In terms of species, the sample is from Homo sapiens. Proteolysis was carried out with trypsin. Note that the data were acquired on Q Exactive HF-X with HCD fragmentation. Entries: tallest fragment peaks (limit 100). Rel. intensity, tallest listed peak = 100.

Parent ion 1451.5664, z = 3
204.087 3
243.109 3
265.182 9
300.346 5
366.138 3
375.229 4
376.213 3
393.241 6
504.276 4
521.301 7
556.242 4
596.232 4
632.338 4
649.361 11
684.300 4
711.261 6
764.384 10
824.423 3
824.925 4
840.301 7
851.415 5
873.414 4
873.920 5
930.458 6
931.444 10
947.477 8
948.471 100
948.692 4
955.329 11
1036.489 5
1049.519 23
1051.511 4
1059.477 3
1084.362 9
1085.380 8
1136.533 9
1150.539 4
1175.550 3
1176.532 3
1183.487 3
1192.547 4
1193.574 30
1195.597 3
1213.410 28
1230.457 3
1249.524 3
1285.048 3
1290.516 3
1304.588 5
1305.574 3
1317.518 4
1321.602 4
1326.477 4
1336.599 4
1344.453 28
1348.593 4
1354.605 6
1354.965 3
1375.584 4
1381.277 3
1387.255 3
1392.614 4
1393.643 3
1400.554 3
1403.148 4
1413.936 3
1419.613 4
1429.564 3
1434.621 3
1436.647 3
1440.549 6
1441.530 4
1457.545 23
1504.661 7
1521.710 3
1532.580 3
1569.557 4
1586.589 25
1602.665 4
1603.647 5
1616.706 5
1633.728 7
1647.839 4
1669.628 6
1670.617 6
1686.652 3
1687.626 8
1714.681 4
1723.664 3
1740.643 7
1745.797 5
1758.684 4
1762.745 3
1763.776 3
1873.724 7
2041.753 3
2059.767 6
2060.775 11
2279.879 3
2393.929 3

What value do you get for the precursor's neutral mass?
M = (m/z − 1.00728) × 3 = 4351.677 Da.

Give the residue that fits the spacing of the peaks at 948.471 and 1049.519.
Difference 101.048, in line with threonine (T) (residue mass 101.048).

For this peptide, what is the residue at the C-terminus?
Lysine, written K.

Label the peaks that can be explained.
265.182 → y2
393.241 → y3
521.301 → y4
649.361 → y5
764.384 → y6
851.415 → y7
948.471 → y8
1049.519 → y9
1136.533 → y10
1193.574 → y11
1602.665 → y14
596.232 → b5
711.261 → b6
840.301 → b7
955.329 → b8
1084.362 → b9
1213.410 → b10
1344.453 → b11
1457.545 → b12
1586.589 → b13
1687.626 → b14
1758.684 → b15
1873.724 → b16
2059.767 → b18
375.229 → y3-H2O
376.213 → y3-NH3
504.276 → y4-NH3
632.338 → y5-NH3
930.458 → y8-H2O
931.444 → y8-NH3
1175.550 → y11-H2O
1176.532 → y11-NH3
1304.588 → y12-NH3
1633.728 → y15-H3PO4
1714.681 → y15-NH3
1669.628 → b14-H2O
1740.643 → b15-H2O
2041.753 → b18-H2O
243.109 → internal NQ
684.300 → internal PSDQQQ
1670.617 → b14-H2O 13C
2060.775 → b18 13C

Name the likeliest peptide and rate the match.
- DLHDDDEDEEMLETADGESMNTEES[Phospho]NQGSTPSDQQQNK[Label:2H(4)] (confidence 85%)
- DLHDDDEDEEMLETADGES[Phospho]MNTEESNQGSTPSDQQQNK[Label:2H(4)] (confidence 5%)
The site of the modification is ambiguous.

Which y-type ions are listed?
y2, y3, y4, y5, y6, y7, y8, y9, y10, y11 and y14.

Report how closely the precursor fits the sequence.
The m/z calculates to 1451.5602, so the error is +4.3 ppm.

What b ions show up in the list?
b5, b6, b7, b8, b9, b10, b11, b12, b13, b14, b15, b16 and b18.

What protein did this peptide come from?
Protein phosphatase inhibitor 2 family member B (PPP1R2B, Q6NXS1), residues 164 to 201 (shared; other genes: 1).